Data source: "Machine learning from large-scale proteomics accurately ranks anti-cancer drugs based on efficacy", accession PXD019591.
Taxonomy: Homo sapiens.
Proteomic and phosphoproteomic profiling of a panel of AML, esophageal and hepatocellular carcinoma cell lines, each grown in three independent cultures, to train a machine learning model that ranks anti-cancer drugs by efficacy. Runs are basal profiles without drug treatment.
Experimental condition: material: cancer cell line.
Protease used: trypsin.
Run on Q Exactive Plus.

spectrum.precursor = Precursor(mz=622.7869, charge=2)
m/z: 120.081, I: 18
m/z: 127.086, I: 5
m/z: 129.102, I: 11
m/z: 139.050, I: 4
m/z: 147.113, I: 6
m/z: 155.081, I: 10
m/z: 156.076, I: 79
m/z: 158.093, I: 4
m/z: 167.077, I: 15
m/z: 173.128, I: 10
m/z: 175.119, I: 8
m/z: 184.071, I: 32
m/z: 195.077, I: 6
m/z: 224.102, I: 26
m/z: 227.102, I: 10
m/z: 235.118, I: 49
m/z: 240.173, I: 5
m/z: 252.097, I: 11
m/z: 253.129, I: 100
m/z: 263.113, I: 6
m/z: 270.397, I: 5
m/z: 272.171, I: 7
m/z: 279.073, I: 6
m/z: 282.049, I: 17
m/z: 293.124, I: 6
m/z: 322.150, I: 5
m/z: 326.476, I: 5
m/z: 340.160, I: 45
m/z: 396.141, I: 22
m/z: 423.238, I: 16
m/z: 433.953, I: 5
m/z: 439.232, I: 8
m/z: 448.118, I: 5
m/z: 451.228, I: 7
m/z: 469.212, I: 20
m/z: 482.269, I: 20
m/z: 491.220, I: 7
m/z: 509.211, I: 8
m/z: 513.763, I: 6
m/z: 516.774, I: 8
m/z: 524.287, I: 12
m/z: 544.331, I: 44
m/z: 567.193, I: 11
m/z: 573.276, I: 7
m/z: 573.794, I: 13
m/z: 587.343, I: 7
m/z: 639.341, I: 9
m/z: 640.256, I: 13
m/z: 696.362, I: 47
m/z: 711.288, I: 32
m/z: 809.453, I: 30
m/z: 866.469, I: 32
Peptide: NS(ph)PGLGSLVSPH [secure, 99%]
Modified residues: phosphorylation on S2
Monoisotopic mass: 1243.5598 Da
Intensity explained: 57%
Backbone bonds with an ion: 9 of 11
Protein match: RING finger protein 214 (RNF214, Q8ND24)
Protein positions: 510-521
Peptide ends: one end was not made by the enzyme
What each peak is:
| m/z | ion |
|---|---|
| 156.076 | y1 |
| 253.129 | y2 |
| 340.160 | y3 |
| 439.232 | y4 |
| 639.341 | y6 |
| 696.362 | y7 |
| 809.453 | y8 |
| 866.469 | y9 |
| 482.269 | y10++ |
| 282.049 | b2 |
| 235.118 | y2-H2O |
| 322.150 | y3-H2O |
| 516.774 | y11-H3PO4++ |
| 184.071 | b2-H3PO4 |
| 451.228 | b5-H3PO4 |
| 573.794 | p-H3PO4++ |
| 127.086 | internal PG-CO |
| 155.081 | internal PG |